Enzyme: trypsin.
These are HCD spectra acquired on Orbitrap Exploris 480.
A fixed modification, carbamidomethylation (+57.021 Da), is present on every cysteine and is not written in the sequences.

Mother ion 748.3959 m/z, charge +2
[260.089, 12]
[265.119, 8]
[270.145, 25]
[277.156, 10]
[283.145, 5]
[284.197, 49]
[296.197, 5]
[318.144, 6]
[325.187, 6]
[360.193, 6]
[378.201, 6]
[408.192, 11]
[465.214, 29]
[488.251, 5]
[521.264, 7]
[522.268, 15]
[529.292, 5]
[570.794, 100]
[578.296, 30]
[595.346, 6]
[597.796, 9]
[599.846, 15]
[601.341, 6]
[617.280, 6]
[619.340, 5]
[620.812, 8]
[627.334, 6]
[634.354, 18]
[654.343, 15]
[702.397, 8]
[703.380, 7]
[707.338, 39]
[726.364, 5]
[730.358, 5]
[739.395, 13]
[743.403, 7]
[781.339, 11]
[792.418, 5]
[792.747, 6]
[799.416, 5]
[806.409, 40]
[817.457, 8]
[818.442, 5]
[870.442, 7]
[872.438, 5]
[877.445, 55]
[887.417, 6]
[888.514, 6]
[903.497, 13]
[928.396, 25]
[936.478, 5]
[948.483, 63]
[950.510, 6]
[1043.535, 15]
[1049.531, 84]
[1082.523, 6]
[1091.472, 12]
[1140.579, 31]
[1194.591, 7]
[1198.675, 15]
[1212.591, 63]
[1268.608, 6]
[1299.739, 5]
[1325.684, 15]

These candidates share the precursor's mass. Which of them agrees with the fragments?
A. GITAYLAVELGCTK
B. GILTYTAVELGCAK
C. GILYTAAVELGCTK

Answer: C

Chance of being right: 99%
Interpreted peaks: 1049.531 y10; 948.483 y9; 1212.591 y11; 877.445 y8; 284.197 b3; 806.409 y7; 707.338 y6; 578.296 y5; 465.214 y4; 654.343 y12-H2O^2; 1325.684 y12; 739.395 precursor-H2O^2; 408.192 y3; 277.156 int. LY; 597.796 y11-H2O^2; 265.119 int. YT; 1194.591 y11-H2O; 601.341 b6-H2O; 360.193 int. LYT-H2O; 378.201 int. LYT; 619.340 b6